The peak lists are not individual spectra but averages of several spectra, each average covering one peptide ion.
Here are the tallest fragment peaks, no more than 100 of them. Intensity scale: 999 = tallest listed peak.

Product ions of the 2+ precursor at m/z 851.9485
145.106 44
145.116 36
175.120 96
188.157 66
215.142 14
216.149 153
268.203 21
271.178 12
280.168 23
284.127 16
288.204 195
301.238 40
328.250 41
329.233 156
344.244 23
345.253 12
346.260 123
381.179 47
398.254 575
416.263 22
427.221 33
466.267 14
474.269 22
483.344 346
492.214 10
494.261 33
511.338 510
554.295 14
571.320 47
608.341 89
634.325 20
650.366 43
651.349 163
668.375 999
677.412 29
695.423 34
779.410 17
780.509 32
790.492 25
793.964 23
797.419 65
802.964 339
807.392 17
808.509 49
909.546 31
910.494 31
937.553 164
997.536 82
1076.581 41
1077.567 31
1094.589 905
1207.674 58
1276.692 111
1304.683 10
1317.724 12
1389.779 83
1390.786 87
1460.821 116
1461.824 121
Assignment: (itraq4)-ALS(ph)LPSLEPPGELR, 0.99
Modified residues: an iTRAQ 4-plex tag on the N-terminus and phosphorylation on S3
Theoretical neutral mass: 1701.8824 Da
Bonds covered: 11 of 13
Stretches of unproven order: S6-L7, G11-E12
Assignments: 668.375 -> y6; 1094.589 -> y10; 398.254 -> b3-H3PO4; 511.338 -> b4-H3PO4; 802.964 -> p-H3PO4^2; 288.204 -> y2; 937.553 -> b8-H3PO4; 651.349 -> y6-NH3; 329.233 -> b2; 216.149 -> b1; 1276.692 -> y12-H3PO4; 175.120 -> y1; 1390.786 -> y13-H3PO4 iso1; 1389.779 -> y13-H3PO4; 997.536 -> y9; 797.419 -> y7; 1207.674 -> y11; 808.509 -> b7-H3PO4; 571.320 -> y5; 381.179 -> int EPPG; 650.366 -> y6-H2O; 1076.581 -> y10-H2O; 301.238 -> a2; 695.423 -> b6-H3PO4; 494.261 -> int PPGEL; 427.221 -> int PSLE; 1077.567 -> y10-NH3; 474.269 -> y4; 779.410 -> y7-H2O; 284.127 -> int PGE; 554.295 -> y5-NH3; 271.178 -> y2-NH3; 1317.724 -> b12-H3PO4

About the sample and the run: The sample derives from Mus musculus. Fragmented by HCD.